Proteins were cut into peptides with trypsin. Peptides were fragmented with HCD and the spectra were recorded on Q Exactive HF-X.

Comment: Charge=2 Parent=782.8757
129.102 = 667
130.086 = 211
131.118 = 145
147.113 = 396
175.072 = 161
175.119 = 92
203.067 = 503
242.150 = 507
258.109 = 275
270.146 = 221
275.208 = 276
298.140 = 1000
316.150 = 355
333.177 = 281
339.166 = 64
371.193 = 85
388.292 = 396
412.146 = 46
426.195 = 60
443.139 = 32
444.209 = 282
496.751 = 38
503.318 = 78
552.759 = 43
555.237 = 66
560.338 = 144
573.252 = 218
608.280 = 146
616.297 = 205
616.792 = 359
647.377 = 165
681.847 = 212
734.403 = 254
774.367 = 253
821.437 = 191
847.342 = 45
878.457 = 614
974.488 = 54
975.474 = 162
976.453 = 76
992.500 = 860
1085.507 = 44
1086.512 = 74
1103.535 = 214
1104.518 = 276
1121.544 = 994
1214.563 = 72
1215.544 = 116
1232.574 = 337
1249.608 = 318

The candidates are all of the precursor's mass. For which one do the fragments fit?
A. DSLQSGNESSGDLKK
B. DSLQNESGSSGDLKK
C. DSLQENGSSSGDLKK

Best fit: C

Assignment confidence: 99%
What each peak is: y(1)-H2O = 129.102; y(1)-NH3 = 130.086; y(1) = 147.113; a(2) = 175.072; b(2) = 203.067; int(LQ) = 242.150; int(QE) = 258.109; y(2) = 275.208; b(3)-H2O = 298.140; b(3) = 316.150; int(LQE) = 371.193; y(3) = 388.292; b(4)-H2O = 426.195; b(4) = 444.209; y(10)++ = 496.751; y(4) = 503.318; y(11)-NH3++ = 552.759; b(5)-H2O = 555.237; y(5) = 560.338; b(5) = 573.252; y(12)-H2O++ = 616.297; y(12)-NH3++ = 616.792; y(6) = 647.377; y(13)++ = 681.847; y(7) = 734.403; parent-NH3++ = 774.367; y(8) = 821.437; y(9) = 878.457; y(10)-H2O = 974.488; y(10)-NH3 = 975.474; y(10) = 992.500; y(11)-H2O = 1103.535; y(11)-NH3 = 1104.518; y(11) = 1121.544; y(12)-NH3 = 1232.574; y(12) = 1249.608